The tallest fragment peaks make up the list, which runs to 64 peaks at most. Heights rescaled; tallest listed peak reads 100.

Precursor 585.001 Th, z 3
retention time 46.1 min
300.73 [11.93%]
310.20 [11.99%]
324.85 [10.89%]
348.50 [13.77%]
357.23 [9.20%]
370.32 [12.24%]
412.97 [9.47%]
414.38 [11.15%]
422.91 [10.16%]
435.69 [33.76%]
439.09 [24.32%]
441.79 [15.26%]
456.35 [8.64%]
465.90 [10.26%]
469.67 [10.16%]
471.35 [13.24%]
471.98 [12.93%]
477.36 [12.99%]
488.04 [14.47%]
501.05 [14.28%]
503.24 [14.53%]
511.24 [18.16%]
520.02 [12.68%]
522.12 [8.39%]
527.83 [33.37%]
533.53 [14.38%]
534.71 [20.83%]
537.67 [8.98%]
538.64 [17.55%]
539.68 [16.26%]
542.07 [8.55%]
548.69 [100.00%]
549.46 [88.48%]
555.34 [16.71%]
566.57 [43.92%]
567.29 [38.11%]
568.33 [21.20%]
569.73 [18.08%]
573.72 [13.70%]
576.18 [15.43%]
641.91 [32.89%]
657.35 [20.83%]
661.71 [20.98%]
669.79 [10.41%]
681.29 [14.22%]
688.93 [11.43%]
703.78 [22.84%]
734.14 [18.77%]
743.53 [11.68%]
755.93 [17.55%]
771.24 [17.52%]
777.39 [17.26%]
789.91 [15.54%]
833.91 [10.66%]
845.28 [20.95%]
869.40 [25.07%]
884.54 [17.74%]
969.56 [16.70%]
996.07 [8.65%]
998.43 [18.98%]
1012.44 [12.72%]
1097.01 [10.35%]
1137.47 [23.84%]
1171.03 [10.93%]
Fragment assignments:
771.24 → y7
884.54 → y8 +L
548.69 → y10(2+) +VL
657.35 → b6
869.40 → b8 +VL
435.69 → b8(2+)
567.29 → y5-H2O
511.24 → b5-H2O or b10-H2O(2+)
Top hit: SIQAEQVLLGEIPDLK [98%]
Molecular formula: C78H133N19O26 | Calculated monoisotopic mass: 1751.9669 Da | Bonds covered: 3 of 15 | Protein: Site-specific DNA-methyltransferase (Adenine-specific) (C8U37_101164, A0A2T5IR87) | Residues: 302-317 | Order not shown by the fragments: S1-Q6, V7-L8, G10-K16

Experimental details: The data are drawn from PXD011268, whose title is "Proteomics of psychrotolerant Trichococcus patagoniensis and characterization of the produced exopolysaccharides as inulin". Material from Trichococcus patagoniensis was analysed. Recorded for this sample: strain: DSM 18806T; material: cells; treatment: growth at 0 °C; extract: French press lysate, in-gel tryptic digest; fraction: gel slice c. The digestion used trypsin. Instrument = LTQ Orbitrap; fragmentation = CID. Fragment masses are of low resolution, good to about 0.5 m/z.